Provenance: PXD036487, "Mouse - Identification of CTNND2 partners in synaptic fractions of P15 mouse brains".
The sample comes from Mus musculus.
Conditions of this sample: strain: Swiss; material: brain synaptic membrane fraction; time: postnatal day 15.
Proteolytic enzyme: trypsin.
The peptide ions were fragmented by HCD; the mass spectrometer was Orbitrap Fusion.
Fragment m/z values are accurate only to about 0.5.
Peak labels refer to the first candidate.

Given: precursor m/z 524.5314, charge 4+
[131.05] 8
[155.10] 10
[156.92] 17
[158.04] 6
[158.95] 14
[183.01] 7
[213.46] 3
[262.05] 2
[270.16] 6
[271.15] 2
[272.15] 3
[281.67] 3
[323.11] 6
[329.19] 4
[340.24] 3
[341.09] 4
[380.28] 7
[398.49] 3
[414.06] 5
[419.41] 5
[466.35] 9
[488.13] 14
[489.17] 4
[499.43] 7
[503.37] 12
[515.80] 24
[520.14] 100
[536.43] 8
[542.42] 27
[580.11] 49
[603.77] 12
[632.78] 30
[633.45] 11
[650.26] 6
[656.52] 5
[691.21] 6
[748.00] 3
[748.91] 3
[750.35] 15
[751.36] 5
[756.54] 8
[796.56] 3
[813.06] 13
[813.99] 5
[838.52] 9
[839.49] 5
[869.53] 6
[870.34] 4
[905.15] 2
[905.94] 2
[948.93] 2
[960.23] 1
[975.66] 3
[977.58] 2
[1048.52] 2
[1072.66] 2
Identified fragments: 281.67 [y5^2+], 691.21 [y6 +E], 838.52 [y7 +F], 488.13 [y8^2+ +H], 1072.66 [y9 +P], 466.35 [y12^3+ +RPA], 756.54 [y13^2+ +D], 813.06 [y14^2+ +I], 542.42 [y14^3+], 869.53 [y15^2+ +L], 580.11 [y15^3+], 905.15 [y16^2+ +A], 603.77 [y16^3+], 632.78 [y17^3+ +S], 183.01 [b2-NH3], 270.16 [b3-NH3], 340.24 [b4-H2O], 341.09 [b4-NH3], 503.37 [b10-H2O^2+], 520.14 [precursor-H2O^4+], 839.49 [y7 iso1]
Putative peptide: QASALIDRPAPHFERTASK
ID confidence: almost certain, 99%
Molecular formula: C91H147N29O28 | Calculated mass: 2094.0970 Da | Precursor mass error: -0.3 ppm | Bond coverage: 11 of 18 | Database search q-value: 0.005 | Order taken from the database: Q1-A2, R8-A10, R15-K19